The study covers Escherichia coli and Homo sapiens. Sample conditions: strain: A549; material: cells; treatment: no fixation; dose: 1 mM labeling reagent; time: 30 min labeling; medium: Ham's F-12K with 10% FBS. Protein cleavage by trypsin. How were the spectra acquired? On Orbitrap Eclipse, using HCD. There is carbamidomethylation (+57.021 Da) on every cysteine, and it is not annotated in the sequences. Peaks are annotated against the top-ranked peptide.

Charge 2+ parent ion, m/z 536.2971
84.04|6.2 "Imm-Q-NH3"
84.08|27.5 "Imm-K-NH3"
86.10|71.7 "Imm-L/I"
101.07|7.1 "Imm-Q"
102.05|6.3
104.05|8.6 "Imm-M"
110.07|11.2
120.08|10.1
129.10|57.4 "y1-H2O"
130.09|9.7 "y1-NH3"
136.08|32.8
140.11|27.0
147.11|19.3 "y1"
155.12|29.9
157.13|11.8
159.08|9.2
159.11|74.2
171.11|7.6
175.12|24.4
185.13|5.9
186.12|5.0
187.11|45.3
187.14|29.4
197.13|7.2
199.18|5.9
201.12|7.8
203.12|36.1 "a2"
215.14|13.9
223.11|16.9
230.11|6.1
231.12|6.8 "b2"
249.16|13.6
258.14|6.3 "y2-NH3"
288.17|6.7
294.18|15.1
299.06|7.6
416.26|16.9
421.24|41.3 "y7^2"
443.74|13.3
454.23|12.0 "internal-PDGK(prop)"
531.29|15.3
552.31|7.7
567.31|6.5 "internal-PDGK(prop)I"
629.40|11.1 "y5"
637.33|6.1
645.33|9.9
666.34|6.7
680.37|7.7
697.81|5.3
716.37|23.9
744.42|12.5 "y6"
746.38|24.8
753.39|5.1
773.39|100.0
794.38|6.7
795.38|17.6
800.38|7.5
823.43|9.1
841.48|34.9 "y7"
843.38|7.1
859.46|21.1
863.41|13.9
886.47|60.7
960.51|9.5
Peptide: VMPDGK(prop)IQK
Estimated confidence: likely
Lower-ranked matches: none
Precursor neutral mass: 1070.580 Da